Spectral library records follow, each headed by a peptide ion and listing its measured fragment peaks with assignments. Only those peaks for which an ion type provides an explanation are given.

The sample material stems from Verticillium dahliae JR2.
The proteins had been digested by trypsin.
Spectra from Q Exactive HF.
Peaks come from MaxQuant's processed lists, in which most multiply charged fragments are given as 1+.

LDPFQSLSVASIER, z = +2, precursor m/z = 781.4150
> m/z:120.081 I:16 annotation:Imm-F
> m/z:175.119 I:13 annotation:y1
> m/z:201.123 I:7 annotation:a2
> m/z:213.087 I:4 annotation:int. DP
> m/z:217.134 I:50 annotation:int. PF-CO
> m/z:229.118 I:6 annotation:b2
> m/z:245.129 I:38 annotation:int. PF
> m/z:276.134 I:7 annotation:int. FQ
> m/z:304.161 I:5 annotation:y2
> m/z:326.169 I:6 annotation:b3
> m/z:360.154 I:7 annotation:int. DPF
> m/z:373.187 I:51 annotation:int. PFQ
> m/z:460.220 I:9 annotation:int. PFQS
> m/z:488.213 I:2 annotation:int. DPFQ
> m/z:504.277 I:14 annotation:y4
> m/z:536.292 I:5 annotation:y10-H2O^2+
> m/z:545.304 I:3 annotation:y10^2+
> m/z:575.316 I:34 annotation:y5
> m/z:601.298 I:5 annotation:b5
> m/z:674.383 I:23 annotation:y6
> m/z:761.416 I:78 annotation:y7
> m/z:874.501 I:39 annotation:y8
> m/z:961.533 I:100 annotation:y9
> m/z:1071.578 I:5 annotation:y10-H2O
> m/z:1072.562 I:16 annotation:y10-NH3
> m/z:1089.591 I:67 annotation:y10
> m/z:1236.666 I:23 annotation:y11
> m/z:1333.712 I:38 annotation:y12
Certainty: 99%

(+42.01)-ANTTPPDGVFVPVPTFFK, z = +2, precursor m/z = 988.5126
> m/z:147.113 I:2 annotation:y1
> m/z:228.098 I:4 annotation:b2
> m/z:294.181 I:6 annotation:y2
> m/z:310.139 I:3 annotation:int. PPD
> m/z:311.135 I:23 annotation:b3-H2O
> m/z:328.165 I:2 annotation:int. PTF-H2O
> m/z:329.144 I:4 annotation:b3
> m/z:346.176 I:2 annotation:int. PTF
> m/z:412.182 I:19 annotation:b4-H2O
> m/z:441.250 I:4 annotation:y3
> m/z:466.229 I:10 annotation:int. PPDGV
> m/z:542.297 I:2 annotation:y4
> m/z:613.300 I:10 annotation:int. PPDGVF
> m/z:621.338 I:2 annotation:y5-H2O
> m/z:639.350 I:25 annotation:y5
> m/z:835.471 I:29 annotation:y7
> m/z:934.538 I:5 annotation:y8
> m/z:1081.608 I:8 annotation:y9
> m/z:1237.698 I:4 annotation:y11
> m/z:1352.722 I:2 annotation:y12
> m/z:1449.779 I:6 annotation:y13
> m/z:1528.823 I:3 annotation:y14-H2O
> m/z:1546.829 I:100 annotation:y14
Certainty: 99%

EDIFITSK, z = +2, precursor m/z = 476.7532
> m/z:84.045 I:10 annotation:Imm-E-H2O
> m/z:84.081 I:10 annotation:Imm-K-NH3
> m/z:86.097 I:100 annotation:Imm-L/I
> m/z:102.055 I:9 annotation:a1
> m/z:120.081 I:59 annotation:Imm-F
> m/z:129.103 I:15 annotation:y1-H2O
> m/z:130.087 I:8 annotation:y1-NH3
> m/z:147.113 I:18 annotation:y1
> m/z:216.134 I:5 annotation:y2-H2O
> m/z:217.081 I:6 annotation:a2
> m/z:227.066 I:11 annotation:b2-H2O
> m/z:233.165 I:10 annotation:int. IF-CO
> m/z:234.145 I:21 annotation:y2
> m/z:245.076 I:12 annotation:b2
> m/z:261.161 I:9 annotation:int. IF
> m/z:335.193 I:49 annotation:y3
> m/z:340.149 I:5 annotation:b3-H2O
> m/z:448.278 I:22 annotation:y4
> m/z:595.345 I:35 annotation:y5
Certainty: 99%